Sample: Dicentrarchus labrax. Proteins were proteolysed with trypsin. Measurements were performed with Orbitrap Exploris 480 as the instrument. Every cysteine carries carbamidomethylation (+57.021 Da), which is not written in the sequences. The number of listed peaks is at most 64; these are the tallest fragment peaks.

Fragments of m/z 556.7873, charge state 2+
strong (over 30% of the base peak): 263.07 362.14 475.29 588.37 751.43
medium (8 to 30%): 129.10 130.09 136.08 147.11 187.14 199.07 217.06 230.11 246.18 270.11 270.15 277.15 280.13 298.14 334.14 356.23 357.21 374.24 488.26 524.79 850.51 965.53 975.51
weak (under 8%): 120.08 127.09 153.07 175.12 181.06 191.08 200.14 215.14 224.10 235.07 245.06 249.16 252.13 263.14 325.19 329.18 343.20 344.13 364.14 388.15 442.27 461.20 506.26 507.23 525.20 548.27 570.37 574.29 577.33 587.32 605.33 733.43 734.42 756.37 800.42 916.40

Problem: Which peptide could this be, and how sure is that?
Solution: M[Oxidation]DVYLTQVK (0.99)

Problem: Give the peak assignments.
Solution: 147.11 (y1), 246.18 (y2), 374.24 (y3), 475.29 (y4), 588.37 (y5), 751.43 (y6), 850.51 (y7), 965.53 (y8), 263.07 (b2), 362.14 (b3), 525.20 (b4), 129.10 (y1-H2O), 130.09 (y1-NH3), 356.23 (y3-H2O), 357.21 (y3-NH3), 733.43 (y6-H2O), 199.07 (b2-CH4SO), 245.06 (b2-H2O), 298.14 (b3-CH4SO), 344.13 (b3-H2O), 461.20 (b4-CH4SO), 574.29 (b5-CH4SO), 235.07 (a2), 334.14 (a3), 524.79 (p-CH4SO^2), 548.27 (p-NH3^2), 187.14 (internal-LT-CO), 215.14 (internal-LT), 230.11 (internal-TQ), 249.16 (internal-YL-CO), 263.14 (internal-VY), 277.15 (internal-YL), 325.19 (internal-LTQ-H2O), 329.18 (internal-TQV), 343.20 (internal-LTQ), 442.27 (internal-LTQV), 506.26 (internal-YLTQ), 136.08 (Imm-Y)

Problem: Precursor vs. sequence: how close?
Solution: Using the theoretical m/z of 556.7864, one obtains an error of +1.5 ppm.

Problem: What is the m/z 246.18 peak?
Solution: mz=246.18; ion=y2; description=the last 2 residues (VK), charge 1+

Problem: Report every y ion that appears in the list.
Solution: y1, y2, y3, y4, y5, y6, y7 and y8.

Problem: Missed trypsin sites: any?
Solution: None.